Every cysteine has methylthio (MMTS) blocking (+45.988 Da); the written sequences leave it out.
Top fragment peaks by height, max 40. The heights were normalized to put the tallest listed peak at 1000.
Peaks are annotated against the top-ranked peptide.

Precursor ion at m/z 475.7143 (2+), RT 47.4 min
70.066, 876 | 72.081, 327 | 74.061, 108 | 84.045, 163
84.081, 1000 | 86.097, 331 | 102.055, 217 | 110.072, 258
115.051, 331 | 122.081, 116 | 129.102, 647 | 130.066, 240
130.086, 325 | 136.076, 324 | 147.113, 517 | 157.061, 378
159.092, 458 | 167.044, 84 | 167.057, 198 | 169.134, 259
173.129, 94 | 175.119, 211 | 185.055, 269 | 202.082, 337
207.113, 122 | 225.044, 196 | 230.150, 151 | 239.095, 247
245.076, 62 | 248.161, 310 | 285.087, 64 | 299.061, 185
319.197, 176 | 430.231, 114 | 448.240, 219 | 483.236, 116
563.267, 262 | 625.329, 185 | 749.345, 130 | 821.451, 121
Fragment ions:
m/z 147.113: y1 +K
m/z 248.161: y2 +T
m/z 319.197: y3 +A
m/z 448.240: y4 +E
m/z 563.267: y5 +D
m/z 749.345: y6 +W
m/z 202.082: b2 +SN
m/z 129.102: y1-18
m/z 130.086: y1-17
m/z 230.150: y2-18
m/z 430.231: y4-18
m/z 185.055: b2-17
m/z 74.061: T immonium
m/z 84.045: E-18 immonium
m/z 84.081: K-17 immonium
m/z 102.055: E immonium
m/z 159.092: W immonium
Plausible peptides:
  SNWDEATK, 99%
Formula: C40H59N11O16; Error: -0.1 ppm; Intensity explained: 50%; Bond coverage: 6 of 7; Residues the ladder does not order: S1-N2

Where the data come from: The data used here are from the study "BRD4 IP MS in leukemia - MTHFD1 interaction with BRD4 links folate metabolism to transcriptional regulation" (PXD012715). The sample was prepared from Homo sapiens. Recorded for this sample: material: nuclear extract of leukemia cells; treatment: anti-BRD4 pull-down; extract: BRD4 immunopurification, on-bead digest. enzyme=trypsin. The measurements used Q Exactive as the mass spectrometer and HCD for fragmentation.